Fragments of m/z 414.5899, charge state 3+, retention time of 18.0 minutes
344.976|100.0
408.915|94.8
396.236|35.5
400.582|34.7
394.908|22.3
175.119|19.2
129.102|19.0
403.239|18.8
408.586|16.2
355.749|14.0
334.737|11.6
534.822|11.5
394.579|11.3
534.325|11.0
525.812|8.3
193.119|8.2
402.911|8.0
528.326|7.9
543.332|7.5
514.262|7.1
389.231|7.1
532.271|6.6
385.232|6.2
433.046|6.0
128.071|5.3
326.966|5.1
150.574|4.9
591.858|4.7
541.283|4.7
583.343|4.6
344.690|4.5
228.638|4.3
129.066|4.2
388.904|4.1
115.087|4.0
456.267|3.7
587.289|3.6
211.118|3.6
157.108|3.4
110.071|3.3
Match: RLKRREVER [very likely]; alternatively RRRLKDLER [long shot]
More than one peptide fits the precursor and some of the fragments.
Mods: none | Formula: C51H96N22O14 | Theoretical neutral mass: 1240.7476 Da | Mass error: +0.2 ppm | Matched intensity: 36% | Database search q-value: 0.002 | Protein: Transmembrane protein 94 (TMEM94, Q12767) | Species: Homo sapiens | Order not fixed by the main ion series: L2-R4, E6-E8
Peak labels under the best match:
344.976|100.0 "none"
408.915|94.8 "p-NH3+++"
396.236|35.5 "none"
400.582|34.7 "none"
394.908|22.3 "none"
175.119|19.2 "y1"
129.102|19.0 "none"
403.239|18.8 "none"
408.586|16.2 "p-H2O+++"
355.749|14.0 "b5++"
334.737|11.6 "none"
534.822|11.5 "y8-NH3++"
394.579|11.3 "none"
534.325|11.0 "b8++"
525.812|8.3 "b8-NH3++"
193.119|8.2 "none"
402.911|8.0 "none"
528.326|7.9 "none"
543.332|7.5 "y8++"
514.262|7.1 "y4-H2O"
389.231|7.1 "none"
532.271|6.6 "y4"
385.232|6.2 "none"
433.046|6.0 "none"
128.071|5.3 "none"
326.966|5.1 "none"
150.574|4.9 "none"
591.858|4.7 "none"
541.283|4.7 "none"
583.343|4.6 "none"
344.690|4.5 "y5++"
228.638|4.3 "none"
129.066|4.2 "none"
388.904|4.1 "none"
115.087|4.0 "none"
456.267|3.7 "none"
587.289|3.6 "none"
211.118|3.6 "none"
157.108|3.4 "y1-H2O"
110.071|3.3 "none"

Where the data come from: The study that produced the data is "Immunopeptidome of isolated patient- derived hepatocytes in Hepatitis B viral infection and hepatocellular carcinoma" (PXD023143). The sample is from Homo sapiens. Sample conditions: extract: HLA-I bound peptides (immunoprecipitation). No protease was used to prepare these peptides. The fragmentation method was HCD, and the measurements were made on Orbitrap Fusion Lumos.